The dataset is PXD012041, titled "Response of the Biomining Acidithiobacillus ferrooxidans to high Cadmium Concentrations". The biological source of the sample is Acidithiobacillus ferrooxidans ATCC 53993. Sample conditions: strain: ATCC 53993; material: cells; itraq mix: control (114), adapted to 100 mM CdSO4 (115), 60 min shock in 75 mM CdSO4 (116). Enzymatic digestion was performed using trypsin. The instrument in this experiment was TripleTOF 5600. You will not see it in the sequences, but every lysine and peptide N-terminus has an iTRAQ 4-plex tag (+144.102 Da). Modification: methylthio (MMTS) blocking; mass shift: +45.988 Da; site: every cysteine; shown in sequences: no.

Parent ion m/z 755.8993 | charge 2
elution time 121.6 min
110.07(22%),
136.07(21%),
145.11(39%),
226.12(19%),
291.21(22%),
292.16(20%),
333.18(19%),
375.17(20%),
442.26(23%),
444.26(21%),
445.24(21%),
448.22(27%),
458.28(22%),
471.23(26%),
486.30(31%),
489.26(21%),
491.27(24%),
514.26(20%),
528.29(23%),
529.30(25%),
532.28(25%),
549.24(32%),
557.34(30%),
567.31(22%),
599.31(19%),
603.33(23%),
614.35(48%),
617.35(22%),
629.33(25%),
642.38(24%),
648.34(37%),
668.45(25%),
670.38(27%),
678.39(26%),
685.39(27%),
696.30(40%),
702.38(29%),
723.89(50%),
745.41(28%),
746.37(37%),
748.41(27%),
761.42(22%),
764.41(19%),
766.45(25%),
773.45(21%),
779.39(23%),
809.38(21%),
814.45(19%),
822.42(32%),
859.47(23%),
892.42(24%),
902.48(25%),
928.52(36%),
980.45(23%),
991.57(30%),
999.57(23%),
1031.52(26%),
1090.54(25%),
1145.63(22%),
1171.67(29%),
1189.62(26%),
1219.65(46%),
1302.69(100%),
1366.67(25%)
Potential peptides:
  M(+15.99)GYAMELILGPR (0.90)
Formula: C64[13C]3H111N16[15N]O18S2; Explained intensity: 15%; Bond coverage: 4 of 11; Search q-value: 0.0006; Order not shown by the fragments: G2-Y3, M5-E6, L7-R12
Fragment matches:
136.07: imm Y
491.27: y9-H2O++
668.45: y6+
696.30: b5-H2O+
723.89: p-CH4SO++
928.52: y8+
999.57: y9+
1219.65: y11+